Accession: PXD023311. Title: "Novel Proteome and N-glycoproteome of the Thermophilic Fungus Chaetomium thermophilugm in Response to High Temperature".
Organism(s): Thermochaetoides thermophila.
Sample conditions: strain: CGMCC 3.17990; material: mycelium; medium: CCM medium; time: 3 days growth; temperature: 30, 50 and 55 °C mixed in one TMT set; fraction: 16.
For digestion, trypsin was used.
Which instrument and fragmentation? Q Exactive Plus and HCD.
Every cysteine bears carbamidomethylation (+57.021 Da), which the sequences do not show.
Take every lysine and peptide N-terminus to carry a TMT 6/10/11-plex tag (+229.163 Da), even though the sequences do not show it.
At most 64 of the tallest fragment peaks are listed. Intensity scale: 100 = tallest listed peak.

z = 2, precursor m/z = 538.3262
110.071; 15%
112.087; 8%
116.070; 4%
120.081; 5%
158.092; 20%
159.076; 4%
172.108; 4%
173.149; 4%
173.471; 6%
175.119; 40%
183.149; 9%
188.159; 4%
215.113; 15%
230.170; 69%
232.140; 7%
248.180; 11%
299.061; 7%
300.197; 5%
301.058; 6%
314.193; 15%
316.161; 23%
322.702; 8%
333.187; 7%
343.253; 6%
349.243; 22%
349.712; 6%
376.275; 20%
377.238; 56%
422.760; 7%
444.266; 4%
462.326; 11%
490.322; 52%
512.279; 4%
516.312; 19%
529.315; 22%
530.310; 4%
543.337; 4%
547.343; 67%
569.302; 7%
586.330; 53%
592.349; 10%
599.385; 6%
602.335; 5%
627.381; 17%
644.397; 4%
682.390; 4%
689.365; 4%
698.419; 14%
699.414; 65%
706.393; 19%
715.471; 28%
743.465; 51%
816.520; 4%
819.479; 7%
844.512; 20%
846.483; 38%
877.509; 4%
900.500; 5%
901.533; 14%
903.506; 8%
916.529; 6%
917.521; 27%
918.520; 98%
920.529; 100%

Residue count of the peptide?
It has 8 residues.

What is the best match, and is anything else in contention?
FIGPVTGR, very high, 99%

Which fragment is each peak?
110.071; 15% [none]
112.087; 8% [immonium R-NH3]
116.070; 4% [none]
120.081; 5% [immonium F]
158.092; 20% [y1-NH3]
159.076; 4% [int(TG)]
172.108; 4% [none]
173.149; 4% [none]
173.471; 6% [none]
175.119; 40% [y1]
183.149; 9% [none]
188.159; 4% [none]
215.113; 15% [y2-NH3]
230.170; 69% [intact tag]
232.140; 7% [y2]
248.180; 11% [none]
299.061; 7% [none]
300.197; 5% [none]
301.058; 6% [none]
314.193; 15% [none]
316.161; 23% [y3-NH3]
322.702; 8% [none]
333.187; 7% [y3]
343.253; 6% [none]
349.243; 22% [a1]
349.712; 6% [none]
376.275; 20% [none]
377.238; 56% [b1]
422.760; 7% [none]
444.266; 4% [none]
462.326; 11% [a2]
490.322; 52% [b2]
512.279; 4% [y5-NH3]
516.312; 19% [none]
529.315; 22% [none]
530.310; 4% [none]
543.337; 4% [none]
547.343; 67% [b3]
569.302; 7% [y6-NH3]
586.330; 53% [y6]
592.349; 10% [none]
599.385; 6% [none]
602.335; 5% [none]
627.381; 17% [none]
644.397; 4% [b4]
682.390; 4% [y7-NH3]
689.365; 4% [none]
698.419; 14% [none]
699.414; 65% [y7]
706.393; 19% [none]
715.471; 28% [a5]
743.465; 51% [b5]
816.520; 4% [a6]
819.479; 7% [none]
844.512; 20% [b6]
846.483; 38% [none]
877.509; 4% [none]
900.500; 5% [none]
901.533; 14% [b7]
903.506; 8% [none]
916.529; 6% [none]
917.521; 27% [none]
918.520; 98% [none]
920.529; 100% [none]